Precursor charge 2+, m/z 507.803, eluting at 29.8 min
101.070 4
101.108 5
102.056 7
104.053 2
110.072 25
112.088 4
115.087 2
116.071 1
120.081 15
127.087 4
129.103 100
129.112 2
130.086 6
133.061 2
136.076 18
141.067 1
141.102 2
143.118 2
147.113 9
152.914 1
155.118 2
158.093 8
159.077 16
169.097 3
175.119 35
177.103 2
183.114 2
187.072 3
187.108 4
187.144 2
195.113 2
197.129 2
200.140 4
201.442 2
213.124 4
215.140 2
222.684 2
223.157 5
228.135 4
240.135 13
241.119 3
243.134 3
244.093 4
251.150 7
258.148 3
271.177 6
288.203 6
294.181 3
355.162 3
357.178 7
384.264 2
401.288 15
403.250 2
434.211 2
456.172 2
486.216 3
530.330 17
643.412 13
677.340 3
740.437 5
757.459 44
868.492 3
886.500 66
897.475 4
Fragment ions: y(1) +R = 175.119, y(2) +L = 288.203, y(3) +L = 401.288, y(4) +E = 530.330, y(5) +I = 643.412, y(6) +N = 757.459, y(7) +E = 886.500, b(2) +KE = 258.148, y(1)-NH3 = 158.093, y(2)-NH3 = 271.177, y(3)-NH3 = 384.264, y(6)-NH3 = 740.437, y(7)-H2O = 868.492, b(2)-H2O = 240.135, b(2)-NH3 = 241.119, b(3)-NH3 = 355.162, a(1) = 101.108, NI-CO internal = 200.140, IE-CO internal = 215.140, NI internal = 228.135, IE internal = 243.134, EN internal = 244.093, ENI internal = 357.178, Imm-E = 102.056, Imm-R-NH3 = 112.088
Possible identities:
1. KENIELLR - very strong
Modifications: none | Elemental formula: C44H79N13O14 | Monoisotopic mass: 1013.5869 Da | Observed mass: 1013.591 Da

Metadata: Recorded for this sample: material: cell pellet. Protein digestion was performed with trypsin. The spectra were recorded on Q Exactive.